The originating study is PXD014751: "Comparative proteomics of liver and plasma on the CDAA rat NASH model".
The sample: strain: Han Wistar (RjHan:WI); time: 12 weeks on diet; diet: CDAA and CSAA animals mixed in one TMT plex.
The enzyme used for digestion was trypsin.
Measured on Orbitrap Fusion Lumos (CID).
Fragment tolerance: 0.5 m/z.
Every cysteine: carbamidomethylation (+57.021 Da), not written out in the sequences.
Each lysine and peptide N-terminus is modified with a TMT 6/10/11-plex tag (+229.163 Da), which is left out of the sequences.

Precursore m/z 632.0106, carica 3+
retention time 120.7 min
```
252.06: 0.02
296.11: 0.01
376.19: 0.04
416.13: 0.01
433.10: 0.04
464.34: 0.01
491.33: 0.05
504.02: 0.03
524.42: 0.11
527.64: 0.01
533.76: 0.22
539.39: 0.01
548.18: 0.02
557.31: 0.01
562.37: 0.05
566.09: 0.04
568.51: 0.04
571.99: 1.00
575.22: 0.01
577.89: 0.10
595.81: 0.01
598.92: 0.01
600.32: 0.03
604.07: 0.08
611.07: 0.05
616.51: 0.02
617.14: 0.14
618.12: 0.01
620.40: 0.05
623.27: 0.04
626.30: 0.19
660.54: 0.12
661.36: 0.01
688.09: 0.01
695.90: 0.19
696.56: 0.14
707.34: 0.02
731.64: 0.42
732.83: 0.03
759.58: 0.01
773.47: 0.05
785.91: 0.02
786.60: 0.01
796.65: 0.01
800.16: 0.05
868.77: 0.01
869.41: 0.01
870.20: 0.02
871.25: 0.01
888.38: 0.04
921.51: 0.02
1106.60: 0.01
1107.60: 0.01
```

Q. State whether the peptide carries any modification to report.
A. No, nothing to report.

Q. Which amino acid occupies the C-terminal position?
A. That is tyrosine (Y).

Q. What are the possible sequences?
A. KSNFAEALAAHNY, 0.99

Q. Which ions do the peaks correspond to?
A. y3 433.10 | b11^3+ 533.76 | b6^2+ 568.51 | b12^3+ 571.99 | b7^2+ 604.07 | y11^2+ 611.07 | precursor-18^3+ 626.30 | b8^2+ 660.54 | b9^2+ 695.90 | b10^2+ 731.64 | b11^2+ 800.16 | y8 888.38